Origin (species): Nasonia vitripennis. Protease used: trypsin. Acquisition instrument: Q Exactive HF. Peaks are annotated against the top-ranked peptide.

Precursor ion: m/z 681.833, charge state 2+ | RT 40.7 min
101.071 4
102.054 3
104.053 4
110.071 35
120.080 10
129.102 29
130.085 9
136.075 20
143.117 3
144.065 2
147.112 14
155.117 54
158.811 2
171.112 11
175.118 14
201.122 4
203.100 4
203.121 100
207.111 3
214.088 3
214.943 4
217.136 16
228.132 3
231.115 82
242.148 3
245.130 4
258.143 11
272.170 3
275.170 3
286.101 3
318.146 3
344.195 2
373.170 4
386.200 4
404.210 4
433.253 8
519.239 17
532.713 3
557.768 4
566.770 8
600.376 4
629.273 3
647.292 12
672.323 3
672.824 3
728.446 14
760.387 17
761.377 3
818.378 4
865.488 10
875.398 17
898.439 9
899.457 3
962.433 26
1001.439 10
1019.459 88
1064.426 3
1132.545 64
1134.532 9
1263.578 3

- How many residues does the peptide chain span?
  A total of 12 residues.

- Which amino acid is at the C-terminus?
  Residue: lysine (K).

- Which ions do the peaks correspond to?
  - y1 +K, 147.112
- y2 +Q, 275.170
- y3 +E, 404.210
- y4 +D, 519.239
- y5 +Q, 647.292
- y6 +L, 760.387
- y7 +D, 875.398
- y8 +S, 962.433
- y9 +G, 1019.459
- y10 +I, 1132.545
- y10^2+, 566.770
- y11 +M, 1263.578
- b2 +VM, 231.115
- b3 +I, 344.195
- y1-H2O, 129.102
- y1-NH3, 130.085
- y2-NH3, 258.143
- y3-H2O, 386.200
- y5-H2O, 629.273
- y9-H2O, 1001.439
- y10-H2O^2+, 557.768
- a2, 203.121
- p-H2O^2+, 672.824
- internal IG-CO, 143.117
- internal IG, 171.112
- internal MI-CO, 217.136
- internal LQ, 242.148
- internal MI, 245.130
- internal IGSD, 373.170
- imm Q, 101.071
- imm E, 102.054
- imm M, 104.053

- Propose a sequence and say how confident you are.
  #1 VMIGSDLQDEQK [firm]

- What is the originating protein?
  Uncharacterized protein (A0A7M7H8W7), residues 549 to 560 (not unique: other genes encoding it, 1).

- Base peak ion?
  Peak at m/z 203.121, assigned a2: the first 2 residues (VM), charge 1+, minus CO.

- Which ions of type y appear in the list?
  y1, y2, y3, y4, y5, y6, y7, y8, y9, y10 and y11.

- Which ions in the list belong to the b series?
  b2 and b3.